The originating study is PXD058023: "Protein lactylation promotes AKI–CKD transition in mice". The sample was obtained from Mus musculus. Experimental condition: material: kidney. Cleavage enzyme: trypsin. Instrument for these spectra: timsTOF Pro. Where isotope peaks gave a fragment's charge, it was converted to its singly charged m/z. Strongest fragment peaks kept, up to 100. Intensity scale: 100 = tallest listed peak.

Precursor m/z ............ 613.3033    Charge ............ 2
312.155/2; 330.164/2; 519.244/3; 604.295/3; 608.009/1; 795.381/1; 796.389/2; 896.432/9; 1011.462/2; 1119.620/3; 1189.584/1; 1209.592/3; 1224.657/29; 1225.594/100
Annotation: y_4 = 519.244, y_6 = 795.381, y_7 = 896.432, y_8 = 1011.462, b_2 = 330.164, b_2-H2O = 312.155, precursor-H2O²⁺ = 604.295, precursor = 1225.594
Putative peptide: K[hydroxyisobutyryl]DTYLENEK
Estimated confidence: tentative, 40%
Could also be: something unlisted - tentative, 60%
Observed mass: 1224.592 Da